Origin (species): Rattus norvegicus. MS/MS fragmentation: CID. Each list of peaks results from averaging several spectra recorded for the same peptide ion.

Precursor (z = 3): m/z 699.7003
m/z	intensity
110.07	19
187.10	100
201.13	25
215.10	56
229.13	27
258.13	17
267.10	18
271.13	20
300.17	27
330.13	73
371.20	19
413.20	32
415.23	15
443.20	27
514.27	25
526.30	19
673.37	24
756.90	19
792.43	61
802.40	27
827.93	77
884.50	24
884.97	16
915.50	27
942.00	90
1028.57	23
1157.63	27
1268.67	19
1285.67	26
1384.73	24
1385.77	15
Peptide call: DVDLAAQVQELLEFLHEK (99%)
PTMs: none
Molecular formula: C94H149N23O31
Monoisotopic mass: 2096.0790 Da
Explained intensity: 69%
Bond coverage: 14 of 17
Protein match: Kalirin (Kalrn, P97924)
Stretches of unproven order: D1-V2, H16-K18
Peak assignments: 215.10 = b2 | 330.13 = b3 | 413.20 = y3 | 443.20 = b4 | 514.27 = b5 | 526.30 = y4 | 673.37 = y5 | 756.90 = y12(2+) | 792.43 = y13(2+) | 802.40 = y6 | 827.93 = y14(2+) | 884.50 = y15(2+) | 915.50 = y7 | 942.00 = y16(2+) | 1028.57 = y8 | 1157.63 = y9 | 1268.67 = y10-17 | 1285.67 = y10 | 1384.73 = y11